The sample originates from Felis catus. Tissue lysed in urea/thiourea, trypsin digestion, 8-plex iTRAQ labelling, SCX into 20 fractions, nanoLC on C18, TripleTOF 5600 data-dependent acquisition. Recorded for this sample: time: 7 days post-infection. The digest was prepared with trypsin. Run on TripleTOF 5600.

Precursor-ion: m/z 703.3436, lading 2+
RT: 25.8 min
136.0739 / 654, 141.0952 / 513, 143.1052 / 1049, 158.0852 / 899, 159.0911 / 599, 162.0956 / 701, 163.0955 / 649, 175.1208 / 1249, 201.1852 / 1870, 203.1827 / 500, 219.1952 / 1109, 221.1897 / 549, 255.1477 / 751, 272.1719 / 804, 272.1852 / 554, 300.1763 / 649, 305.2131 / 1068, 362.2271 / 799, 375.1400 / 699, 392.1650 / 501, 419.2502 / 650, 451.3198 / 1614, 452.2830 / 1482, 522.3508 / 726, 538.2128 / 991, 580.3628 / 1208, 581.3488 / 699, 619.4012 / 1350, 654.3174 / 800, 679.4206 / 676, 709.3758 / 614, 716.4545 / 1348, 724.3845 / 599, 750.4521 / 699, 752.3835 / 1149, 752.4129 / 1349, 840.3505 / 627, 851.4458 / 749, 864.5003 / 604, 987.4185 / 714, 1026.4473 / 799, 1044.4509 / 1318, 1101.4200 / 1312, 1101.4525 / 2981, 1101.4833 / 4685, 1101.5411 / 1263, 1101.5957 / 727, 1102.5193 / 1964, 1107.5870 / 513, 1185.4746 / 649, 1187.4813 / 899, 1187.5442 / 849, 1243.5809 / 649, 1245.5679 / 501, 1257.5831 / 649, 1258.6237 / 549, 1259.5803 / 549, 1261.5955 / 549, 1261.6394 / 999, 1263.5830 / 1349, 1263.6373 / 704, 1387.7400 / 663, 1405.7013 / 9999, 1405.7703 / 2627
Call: [iTRAQ8plex]-GGFGEVYGC[Carbamidomethyl]R
Estimated confidence: 0.99
PTMs: an iTRAQ 8-plex tag on the N-terminus and carbamidomethylation on C9
Explained intensity: 16%
Bond coverage: 7 of 9
Observed mass: 1404.673 Da
Interpreted peaks:
* 136.07 = imm Y
* 175.12 = y1
* 362.23 = b1
* 375.14 = y3-NH3
* 392.17 = y3
* 419.25 = b2
* 538.21 = y4-NH3
* 724.38 = a5
* 752.38 = b5
* 840.35 = y7
* 851.45 = b6
* 987.42 = y8
* 1026.45 = y9-H2O
* 1044.45 = y9